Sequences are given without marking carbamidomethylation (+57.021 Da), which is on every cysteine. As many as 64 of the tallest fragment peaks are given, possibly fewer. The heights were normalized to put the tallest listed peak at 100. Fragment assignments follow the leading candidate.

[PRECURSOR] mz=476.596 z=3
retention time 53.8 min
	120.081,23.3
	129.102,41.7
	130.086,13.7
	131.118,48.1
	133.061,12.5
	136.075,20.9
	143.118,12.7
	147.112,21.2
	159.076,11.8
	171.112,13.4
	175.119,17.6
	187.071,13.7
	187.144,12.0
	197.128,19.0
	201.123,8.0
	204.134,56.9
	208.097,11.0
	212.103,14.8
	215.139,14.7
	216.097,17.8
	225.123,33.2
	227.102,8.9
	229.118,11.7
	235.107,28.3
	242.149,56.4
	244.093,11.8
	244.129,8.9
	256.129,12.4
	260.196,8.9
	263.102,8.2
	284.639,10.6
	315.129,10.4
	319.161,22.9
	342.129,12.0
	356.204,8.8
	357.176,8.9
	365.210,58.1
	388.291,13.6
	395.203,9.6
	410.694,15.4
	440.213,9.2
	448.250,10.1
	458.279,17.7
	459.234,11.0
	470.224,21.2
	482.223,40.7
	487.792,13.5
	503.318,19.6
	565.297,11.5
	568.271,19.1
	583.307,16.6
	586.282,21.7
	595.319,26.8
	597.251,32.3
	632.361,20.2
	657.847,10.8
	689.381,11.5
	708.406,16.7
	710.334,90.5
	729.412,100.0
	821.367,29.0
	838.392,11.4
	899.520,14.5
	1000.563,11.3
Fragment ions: 147.112 is y1, 260.196 is y2, 388.291 is y3, 503.318 is y4, 632.361 is y5, 729.412 is y6, 365.210 is y6++, 899.520 is y8, 1000.563 is y9, 657.847 is y12++, 171.112 is b2, 586.282 is b6, 129.102 is y1-H2O, 130.086 is y1-NH3, 356.204 is y6-H2O++, 568.271 is b6-H2O, 143.118 is a2, 315.129 is GEQ internal, 342.129 is PED internal, 470.224 is PEDK internal, 583.307 is PEDKL internal
Candidates, best first:
1. LGEQTGLPEDKLK, secure
Calculated mass: 1426.7668 Da; Intensity explained: 35%; Bond coverage: 11 of 12; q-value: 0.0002; Neutral mass: 1426.766 Da; Order not fixed by the main ion series: E3-Q4

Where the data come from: enzyme=trypsin. Instrument = Q Exactive HF.